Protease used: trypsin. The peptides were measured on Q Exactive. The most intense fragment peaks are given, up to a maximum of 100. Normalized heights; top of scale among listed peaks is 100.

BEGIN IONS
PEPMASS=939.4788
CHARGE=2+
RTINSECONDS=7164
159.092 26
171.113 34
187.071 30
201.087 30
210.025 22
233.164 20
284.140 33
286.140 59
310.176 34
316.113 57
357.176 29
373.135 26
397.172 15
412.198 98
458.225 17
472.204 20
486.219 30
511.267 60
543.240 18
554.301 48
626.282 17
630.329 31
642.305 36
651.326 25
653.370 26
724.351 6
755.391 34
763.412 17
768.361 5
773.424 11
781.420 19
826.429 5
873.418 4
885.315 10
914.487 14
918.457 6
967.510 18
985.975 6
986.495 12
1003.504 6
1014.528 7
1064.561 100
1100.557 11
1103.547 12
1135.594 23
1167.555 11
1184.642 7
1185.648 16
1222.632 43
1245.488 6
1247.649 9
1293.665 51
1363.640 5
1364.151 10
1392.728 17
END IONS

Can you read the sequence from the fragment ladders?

With a charge of 2+, the precursor at m/z 939.4788 amounts to 1876.943 Da as a neutral molecule.

Stepping through the y ions from the C-terminus, beginning from water plus a proton (19.018):
y2 310.176: +291.158 = tentatively K + Y, order unknown
y4 554.301: +244.125 = tentatively F + P, or L/I + M, order unknown
y5 653.370: +99.069 = V
y6 781.420: +128.050 = Q
y7 967.510: +186.090 = W
y8 1064.561: +97.051 = P
y9 1135.594: +71.033 = A
y10 1222.632: +87.038 = S
y11 1293.665: +71.033 = A
y12 1392.728: +99.063 = V
Beyond the last y ion, up to the whole peptide (MH+): 485.22 = residues not identified by this step

Start at 1.007 (a proton) and follow the b series from the N-terminus:
b2 171.113: +170.106 = tentatively A + V, or G + L/I, order unknown
b3 286.140: +115.027 = D
b4 357.176: +71.036 = A
b5 486.219: +129.043 = E

These singly charged ions give only part of the sequence: (170.106 Da)DAEVASAPWQV(244.125 Da)(291.158 Da).

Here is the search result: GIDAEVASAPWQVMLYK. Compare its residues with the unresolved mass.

Gap 170.106 -> GI (170.106)
Gap 244.125 -> ML (244.125)
Gap 291.158 -> YK (291.158)
Calculated mass 1876.939 Da; observed 1876.943 Da.

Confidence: very strong, 99%
Peak assignments: y8 = 1064.561, int. PWQ = 412.198, int. PWQV = 511.267, b3 = 286.140, int. DAE = 316.113, y11 = 1293.665, y4 = 554.301, y10 = 1222.632, int. PWQVM = 642.305, int. PWQVML = 755.391, b2 = 171.113, y2 = 310.176, int. PW = 284.140, int. DA = 187.071, b5 = 486.219, int. AE = 201.087, b4 = 357.176, y5 = 653.370, Imm-W = 159.092, y9 = 1135.594, y6 = 781.420, y7 = 967.510, y12 = 1392.728, a5 = 458.225